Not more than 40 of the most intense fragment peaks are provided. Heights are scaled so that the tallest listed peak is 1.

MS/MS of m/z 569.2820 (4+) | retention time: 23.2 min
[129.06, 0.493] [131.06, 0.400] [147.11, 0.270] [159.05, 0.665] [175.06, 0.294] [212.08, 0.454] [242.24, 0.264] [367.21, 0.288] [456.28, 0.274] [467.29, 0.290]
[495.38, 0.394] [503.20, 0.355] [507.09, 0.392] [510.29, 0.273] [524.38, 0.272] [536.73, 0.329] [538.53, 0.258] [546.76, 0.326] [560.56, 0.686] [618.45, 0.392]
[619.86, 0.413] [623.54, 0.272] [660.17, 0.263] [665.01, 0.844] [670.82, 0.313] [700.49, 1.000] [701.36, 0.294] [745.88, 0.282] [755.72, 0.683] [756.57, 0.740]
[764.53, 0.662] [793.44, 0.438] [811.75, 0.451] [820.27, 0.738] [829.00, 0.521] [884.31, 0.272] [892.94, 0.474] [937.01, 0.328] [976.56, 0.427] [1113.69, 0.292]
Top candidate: ASASSSQQQASQHALSSEVSRK
Estimated confidence: very likely, 90%
Mods: none | Calculated monoisotopic mass: 2273.0996 Da | Mass error: -0.3 ppm | Share of listed intensity explained: 42% | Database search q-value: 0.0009 | From protein: Myomesin-1 (MYOM1, P52179) | Species: Homo sapiens | Order not fixed by the main ion series: A1-S2, A3-S6, S11-Q12, A14-S17, E18-R21
Peak identities: y13 2+ (700.49), y12 2+ (665.01), b2 (159.05), y14 2+ (764.53), y1-H2O (129.06), y16 2+ (892.94), b3-H2O (212.08), y9 (976.56), a2 (131.06), y5 (618.45), y10 (1113.69), y13 3+ (467.29), y14 3+ (510.29), b18-H2O 2+ or y16-NH3 2+ (884.31), y1 (147.11)

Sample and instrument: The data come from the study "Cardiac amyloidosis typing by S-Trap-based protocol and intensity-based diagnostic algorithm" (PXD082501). The sample was obtained from Homo sapiens. Experimental condition: material: endomyocardial biopsy, amyloid-rich microdissected area; clinical group: cardiac amyloidosis; extract: S-Trap tryptic digest. Digest: trypsin. Recorded with HCD fragmentation (instrument: Orbitrap Fusion). Fragment tolerance: 0.5 m/z.